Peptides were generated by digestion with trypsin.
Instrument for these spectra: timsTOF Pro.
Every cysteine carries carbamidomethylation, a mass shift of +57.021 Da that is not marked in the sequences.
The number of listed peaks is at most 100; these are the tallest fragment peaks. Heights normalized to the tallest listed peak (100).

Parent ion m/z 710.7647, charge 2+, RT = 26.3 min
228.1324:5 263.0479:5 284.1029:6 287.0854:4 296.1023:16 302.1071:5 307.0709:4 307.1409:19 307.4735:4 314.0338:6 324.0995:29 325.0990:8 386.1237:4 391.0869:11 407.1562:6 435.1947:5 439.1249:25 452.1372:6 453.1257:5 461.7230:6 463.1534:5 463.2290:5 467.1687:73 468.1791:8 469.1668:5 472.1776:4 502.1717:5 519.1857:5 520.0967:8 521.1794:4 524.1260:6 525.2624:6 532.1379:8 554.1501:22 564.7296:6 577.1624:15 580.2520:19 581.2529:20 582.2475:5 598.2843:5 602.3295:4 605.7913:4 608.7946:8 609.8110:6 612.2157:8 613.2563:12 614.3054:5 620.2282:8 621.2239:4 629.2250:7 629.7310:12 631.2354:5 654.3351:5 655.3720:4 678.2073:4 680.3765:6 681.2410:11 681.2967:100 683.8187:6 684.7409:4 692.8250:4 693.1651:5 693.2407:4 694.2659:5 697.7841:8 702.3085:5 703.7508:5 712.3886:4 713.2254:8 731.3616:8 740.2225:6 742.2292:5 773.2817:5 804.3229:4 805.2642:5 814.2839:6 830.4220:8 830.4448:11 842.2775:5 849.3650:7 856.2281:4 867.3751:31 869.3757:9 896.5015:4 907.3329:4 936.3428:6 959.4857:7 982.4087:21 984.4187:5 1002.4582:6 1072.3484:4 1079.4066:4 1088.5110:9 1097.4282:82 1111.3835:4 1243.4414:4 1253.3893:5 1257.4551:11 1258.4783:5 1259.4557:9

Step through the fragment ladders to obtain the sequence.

In neutral form, the 2+ precursor at m/z 710.7647 has a mass of 1419.515 Da.

y series (read from the C-terminus; start 19.018, water plus a proton):
y2 307.1409: +288.1231 = a gap that fits C(+57.02) + K (order open)
y3 467.1687: +160.0278 = C(+57.02)
y4 580.2520: +113.0833 = L/I
y5 681.2967: +101.0447 = T
y6 867.3751: +186.0784 = W
y7 982.4087: +115.0336 = D
y8 1097.4282: +115.0195 = D
y9 1257.4551: +160.0269 = C(+57.02)
Spacing between the final y ion and MH+: 163.07 = Y

Stepping through the b ions from the N-terminus, beginning from a proton (1.007):
b2 324.0995: +323.0922 = a gap that fits C(+57.02) + Y (order open)
b3 439.1249: +115.0254 = D
b4 554.1501: +115.0252 = D
b5 740.2225: +186.0724 = W

That gives YCDDWTLC[288.1231 Da]; these steps do not settle the rest. Each L may be isoleucine.

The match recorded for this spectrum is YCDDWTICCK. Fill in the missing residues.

288.1231 = C[+57.0215]K (calculated 288.126)
The peptide's calculated mass is 1419.526 Da.

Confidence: confident, 99%
Ions assigned:
ion	m/z
a2+	296.1023
y2+	307.1409
b2+	324.0995
CDD internal	391.0869
b3+	439.1249
y3+	467.1687
b4+	554.1501
CDDW internal	577.1624
y4+	580.2520
y9-H2O++	620.2282
y9++	629.2250
y5+	681.2967
b5+	740.2225
y6-H2O+	849.3650
y6+	867.3751
b7-H2O+	936.3428
y7+	982.4087
y8-H2O+	1079.4066
y8+	1097.4282
y9+	1257.4551